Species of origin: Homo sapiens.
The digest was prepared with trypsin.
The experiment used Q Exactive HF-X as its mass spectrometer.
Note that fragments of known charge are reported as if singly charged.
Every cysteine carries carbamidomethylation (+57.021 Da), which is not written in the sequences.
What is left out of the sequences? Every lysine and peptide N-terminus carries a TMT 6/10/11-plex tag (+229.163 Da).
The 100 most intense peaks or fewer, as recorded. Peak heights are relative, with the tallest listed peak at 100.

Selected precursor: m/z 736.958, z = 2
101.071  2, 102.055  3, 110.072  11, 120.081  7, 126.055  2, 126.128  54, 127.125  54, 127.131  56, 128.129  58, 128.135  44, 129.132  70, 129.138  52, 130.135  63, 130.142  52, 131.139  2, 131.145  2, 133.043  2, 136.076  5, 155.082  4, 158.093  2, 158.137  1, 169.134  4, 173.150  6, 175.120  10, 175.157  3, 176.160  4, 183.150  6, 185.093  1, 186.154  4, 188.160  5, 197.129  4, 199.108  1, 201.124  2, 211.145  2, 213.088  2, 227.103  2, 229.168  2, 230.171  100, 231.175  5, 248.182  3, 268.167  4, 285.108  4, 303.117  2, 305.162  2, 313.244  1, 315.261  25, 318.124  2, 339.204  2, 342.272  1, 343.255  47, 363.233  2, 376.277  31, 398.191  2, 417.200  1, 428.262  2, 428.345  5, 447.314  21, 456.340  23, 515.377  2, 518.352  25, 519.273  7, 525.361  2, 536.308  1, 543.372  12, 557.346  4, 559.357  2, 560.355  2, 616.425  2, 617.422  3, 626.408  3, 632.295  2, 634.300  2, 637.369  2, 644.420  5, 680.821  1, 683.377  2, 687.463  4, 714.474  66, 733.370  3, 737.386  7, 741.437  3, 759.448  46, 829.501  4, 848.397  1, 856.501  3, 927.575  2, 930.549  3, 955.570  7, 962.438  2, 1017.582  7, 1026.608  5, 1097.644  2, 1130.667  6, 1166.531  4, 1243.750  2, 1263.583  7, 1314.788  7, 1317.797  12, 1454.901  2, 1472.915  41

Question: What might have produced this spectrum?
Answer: LLSTDPVAAK (almost certain)

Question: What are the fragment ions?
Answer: 126.128 = tag reporter, 127.125 = tag reporter, 127.131 = tag reporter, 128.129 = tag reporter, 128.135 = tag reporter, 129.132 = tag reporter, 129.138 = tag reporter, 130.135 = tag reporter, 130.142 = tag reporter, 131.139 = tag reporter, 131.145 = tag reporter, 169.134 = internal PV-CO, 185.093 = internal DP-CO, 197.129 = internal PV, 201.124 = internal LS, 213.088 = internal DP, 230.171 = whole tag, 231.175 = whole tag isotope, 268.167 = internal PVA, 315.261 = a1, 339.204 = internal PVAA, 343.255 = b1, 376.277 = y1, 417.200 = internal LSTD, 428.345 = a2, 447.314 = y2, 456.340 = b2, 515.377 = a3, 518.352 = y3, 525.361 = b3-H2O, 543.372 = b3, 616.425 = a4, 617.422 = y4, 626.408 = b4-H2O, 644.420 = b4, 714.474 = y5, 741.437 = b5-H2O, 759.448 = b5, 829.501 = y6, 856.501 = b6, 927.575 = a7, 930.549 = y7, 955.570 = b7, 1017.582 = y8, 1026.608 = b8, 1097.644 = b9, 1130.667 = y9, 1472.915 = precursor

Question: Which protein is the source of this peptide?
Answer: AP-1 complex subunit beta-1 (AP1B1, Q10567), residues 529 to 538.